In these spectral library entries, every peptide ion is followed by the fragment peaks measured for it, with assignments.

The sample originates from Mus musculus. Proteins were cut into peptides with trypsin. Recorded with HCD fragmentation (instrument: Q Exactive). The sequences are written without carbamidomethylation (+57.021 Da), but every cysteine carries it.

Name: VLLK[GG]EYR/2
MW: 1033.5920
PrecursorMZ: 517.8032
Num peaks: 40
72.081 475 Imm-V
72.085 25
74.061 27
84.045 86 Imm-E-H2O
84.081 468
86.097 999 Imm-L/I
87.056 107
102.055 35 Imm-E
110.072 38
115.050 33
120.081 95
129.102 126
136.075 33 Imm-Y
141.103 33
143.118 21
147.113 73
171.112 22
171.149 30
175.119 106 y1
185.165 566 a2
187.144 85
199.180 63
213.160 304 b2
215.139 26
244.165 28
262.151 36
271.140 27
338.181 82 y2
383.218 25
411.729 114 y5++
467.224 108 y3
468.269 80 y6++
485.270 24 int(LK[GG]E)
709.363 312 y4
731.646 24
731.759 22
821.446 88
822.446 653 y5
922.493 33
935.533 113 y6
Chance of being right: 0.95

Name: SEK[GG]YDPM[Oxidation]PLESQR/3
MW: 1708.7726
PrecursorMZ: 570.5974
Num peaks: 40
120.081 156
129.102 122
136.075 90 Imm-Y
141.102 31
175.119 104 y1
181.098 30
183.149 88
189.086 117 a2
217.081 99 b2
223.155 150
243.144 29
245.095 165 int(PM[Oxidation])
251.150 141
301.188 58
365.197 166 y6++
370.199 33
389.214 30
390.209 67 y3
459.218 132 b3
485.268 35
487.240 91 y8++
513.771 29
519.250 206 y4
521.236 100 int(K[GG]YD)
536.281 119
594.290 33
632.336 60 y5
638.371 32
715.354 29
719.294 37 b5-H2O
729.387 999 y6
731.829 31
737.310 170 b5
752.465 31
778.419 70
888.512 39
889.519 253
906.477 32
981.396 33 b7
1002.602 32
Chance of being right: 0.99

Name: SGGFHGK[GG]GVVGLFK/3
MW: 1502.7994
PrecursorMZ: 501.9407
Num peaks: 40
110.072 114 Imm-H
115.051 111
117.066 103 a2
120.081 249 Imm-F
129.102 585 y1-H2O
130.086 97 y1-NH3
141.102 177
143.118 99
145.061 133 b2
147.113 149 y1
175.119 200
199.181 97
242.150 81
258.145 99
271.140 104
276.153 78
288.203 81
294.182 161 y2
357.735 118
386.246 125
387.185 82
457.235 96
458.309 585
464.291 169 y4
517.297 280
529.346 999
563.356 150 y5
578.336 77 y10++
620.341 253
630.387 139
651.869 95 y11++
680.379 176 y12++
705.432 86
708.890 174 y13++
719.444 82 y7
731.429 120
733.425 253
750.449 253
771.484 285
884.578 79
Chance of being right: 0.99

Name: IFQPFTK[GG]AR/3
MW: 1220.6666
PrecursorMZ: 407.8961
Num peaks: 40
86.097 897 Imm-L/I
87.056 56
101.071 200 Imm-Q
115.050 48
120.081 999 Imm-F
165.102 220
175.119 92 y1
181.096 41
208.107 44
209.092 55
216.139 19
217.133 122 int(PF-CO)
221.128 33
233.164 233 a2
245.128 36 int(PF)
246.155 185 y2
259.107 82
261.159 105 b2
276.134 177 int(FQ)
303.175 32
346.177 17 int(PFT)
359.702 34 y5-H2O++
384.154 17
388.723 33
389.217 112 b3
415.237 18
415.728 60
417.235 178 y6++
443.747 44
463.250 36
472.259 200 y7-H2O++
488.293 192 y3
537.277 38
589.341 405 y4
718.398 42 y5-H2O
719.412 46
736.409 197 y5
776.441 46
815.455 58 y6-H2O
833.462 362 y6
Chance of being right: 0.99